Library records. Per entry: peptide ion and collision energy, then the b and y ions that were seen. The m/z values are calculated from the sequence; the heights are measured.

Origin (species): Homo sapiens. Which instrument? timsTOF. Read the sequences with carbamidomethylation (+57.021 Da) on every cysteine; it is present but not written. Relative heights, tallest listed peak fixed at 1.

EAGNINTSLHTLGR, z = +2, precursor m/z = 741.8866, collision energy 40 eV
372.151; 0.40 b4 | 446.272; 0.63 y4 | 485.235; 0.62 b5 | 583.331; 0.67 y5 | 599.278; 0.09 b6
696.415; 1.00 y6 | 783.447; 0.98 y7 | 884.495; 0.52 y8 | 998.538; 0.41 y9 | 1111.622; 0.36 y10

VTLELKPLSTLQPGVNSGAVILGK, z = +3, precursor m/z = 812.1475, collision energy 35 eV
430.302; 0.26 y4 | 443.250; 0.34 b4 | 541.826; 0.26 b10(2+) | 556.327; 1.00 y12(2+) | 556.334; 0.90 b5
598.368; 0.39 b11(2+) | 600.408; 0.43 y6 | 620.356; 0.43 y13(2+) | 657.429; 0.34 y7 | 662.398; 0.32 b12(2+)
744.461; 0.17 y8 | 788.969; 0.29 b15(2+) | 858.504; 0.28 y9 | 889.507; 0.18 b17(2+) | 894.566; 0.23 b8
957.573; 0.36 y10 | 981.598; 0.10 b9 | 1014.594; 0.12 y11 | 1082.646; 0.17 b10 | 1111.647; 0.43 y12
1195.730; 0.56 b11 | 1323.788; 0.23 b12

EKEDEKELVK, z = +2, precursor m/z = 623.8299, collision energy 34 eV
488.308; 0.40 y4 | 616.403; 0.27 y5 | 745.445; 1.00 y6 | 759.352; 0.27 b6 | 860.472; 0.43 y7
989.515; 0.41 y8 | 1100.547; 0.52 b9 | 1117.610; 0.43 y9